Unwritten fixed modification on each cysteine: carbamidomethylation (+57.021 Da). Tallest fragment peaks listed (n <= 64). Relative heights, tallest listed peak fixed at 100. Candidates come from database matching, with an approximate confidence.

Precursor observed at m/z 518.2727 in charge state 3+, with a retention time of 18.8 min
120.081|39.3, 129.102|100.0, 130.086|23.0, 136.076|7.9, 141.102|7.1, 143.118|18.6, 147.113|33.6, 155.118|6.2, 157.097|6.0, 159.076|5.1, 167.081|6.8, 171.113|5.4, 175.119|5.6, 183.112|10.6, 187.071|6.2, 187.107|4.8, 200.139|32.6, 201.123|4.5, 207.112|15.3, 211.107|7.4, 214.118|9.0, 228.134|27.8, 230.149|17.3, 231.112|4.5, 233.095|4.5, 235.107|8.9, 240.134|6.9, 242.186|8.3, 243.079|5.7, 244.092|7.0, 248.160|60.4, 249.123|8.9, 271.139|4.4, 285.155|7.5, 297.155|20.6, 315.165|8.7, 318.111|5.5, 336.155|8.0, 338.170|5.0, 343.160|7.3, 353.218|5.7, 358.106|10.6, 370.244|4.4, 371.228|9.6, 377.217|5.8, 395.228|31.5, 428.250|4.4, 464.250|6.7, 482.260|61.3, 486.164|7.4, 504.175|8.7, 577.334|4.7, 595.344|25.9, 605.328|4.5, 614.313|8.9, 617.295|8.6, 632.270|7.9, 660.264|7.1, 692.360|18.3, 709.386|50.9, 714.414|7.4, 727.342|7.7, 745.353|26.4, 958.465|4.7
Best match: LKEMDAGVNLSFTK, 0.99
Share of listed intensity explained: 81%
Bond coverage: 10 of 13
Source protein: Hydroxylamine oxidoreductase (hao, Q1PX48)
Species: Kuenenia stuttgartiensis
Observed mass: 1551.796 Da
Stretches of unproven order: L1-K2, M4-D5, A6-G7
Peak identities: 147.113 [y1+], 248.160 [y2+], 395.228 [y3+], 482.260 [y4+], 595.344 [y5+], 709.386 [y6+], 242.186 [b2+], 371.228 [b3+], 617.295 [b5+], 745.353 [b7+], 958.465 [b9+], 129.102 [y1-H2O+], 130.086 [y1-NH3+], 230.149 [y2-H2O+], 377.217 [y3-H2O+], 464.250 [y4-H2O+], 577.334 [y5-H2O+], 692.360 [y6-NH3+], 353.218 [b3-H2O+], 336.155 [b6-NH3++], 727.342 [b7-H2O+], 157.097 [internal GV], 159.076 [internal DA-CO], 183.112 [internal LS-H2O], 187.071 [internal DA], 200.139 [internal NL-CO], 201.123 [internal LS], 207.112 [internal SF-CO], 214.118 [internal VN], 228.134 [internal NL], 231.112 [internal FT-H2O], 235.107 [internal SF], 244.092 [internal DAG], 249.123 [internal FT], 271.139 [internal GVN], 297.155 [internal NLS-H2O], 315.165 [internal NLS], 318.111 [internal MDA], 343.160 [internal DAGV], 120.081 [Imm-F]

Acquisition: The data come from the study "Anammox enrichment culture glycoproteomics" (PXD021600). The study's record names Candidatus Kuenenia stuttgartensis and Candidatus Brocadia sapporoensis. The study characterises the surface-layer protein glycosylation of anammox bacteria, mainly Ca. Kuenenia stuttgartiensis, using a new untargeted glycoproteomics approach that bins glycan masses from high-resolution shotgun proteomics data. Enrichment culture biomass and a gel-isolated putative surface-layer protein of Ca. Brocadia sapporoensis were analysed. Sample details: material: enrichment culture biomass. The enzyme used for digestion was trypsin. Fragmentation: HCD; instrument: Q Exactive.